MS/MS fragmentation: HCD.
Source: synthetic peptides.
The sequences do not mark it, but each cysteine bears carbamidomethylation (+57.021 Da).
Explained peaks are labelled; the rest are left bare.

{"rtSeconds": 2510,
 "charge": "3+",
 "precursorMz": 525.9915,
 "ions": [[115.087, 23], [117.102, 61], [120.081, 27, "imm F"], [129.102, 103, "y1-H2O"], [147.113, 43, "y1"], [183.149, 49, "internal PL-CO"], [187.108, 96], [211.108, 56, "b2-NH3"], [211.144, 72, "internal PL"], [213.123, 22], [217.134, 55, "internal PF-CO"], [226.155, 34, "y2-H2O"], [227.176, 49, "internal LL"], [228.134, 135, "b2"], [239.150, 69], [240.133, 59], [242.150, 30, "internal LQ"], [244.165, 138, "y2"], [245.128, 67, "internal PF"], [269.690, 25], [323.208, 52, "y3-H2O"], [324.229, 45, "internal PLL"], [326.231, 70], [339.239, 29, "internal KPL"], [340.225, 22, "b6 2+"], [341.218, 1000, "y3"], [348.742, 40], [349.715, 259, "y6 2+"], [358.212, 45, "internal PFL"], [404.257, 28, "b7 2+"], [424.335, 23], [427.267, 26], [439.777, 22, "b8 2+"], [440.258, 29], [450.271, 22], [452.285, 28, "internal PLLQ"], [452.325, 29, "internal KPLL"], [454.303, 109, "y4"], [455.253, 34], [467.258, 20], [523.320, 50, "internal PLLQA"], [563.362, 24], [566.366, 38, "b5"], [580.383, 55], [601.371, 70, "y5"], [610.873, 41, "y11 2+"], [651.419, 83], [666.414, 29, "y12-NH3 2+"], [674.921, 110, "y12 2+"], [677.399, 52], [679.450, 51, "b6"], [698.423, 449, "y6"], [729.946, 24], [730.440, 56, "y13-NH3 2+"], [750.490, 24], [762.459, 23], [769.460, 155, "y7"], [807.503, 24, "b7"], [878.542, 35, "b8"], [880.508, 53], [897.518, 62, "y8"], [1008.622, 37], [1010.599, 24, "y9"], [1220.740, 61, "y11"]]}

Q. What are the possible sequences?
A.
1. VQKPLLQAPFLPPK | 99%

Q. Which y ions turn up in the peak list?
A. y1, y2, y3, y4, y5, y6, y7, y8, y9, y11 and y12.

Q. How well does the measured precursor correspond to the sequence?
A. Using the theoretical m/z of 525.9922, one obtains an error of -1.4 ppm.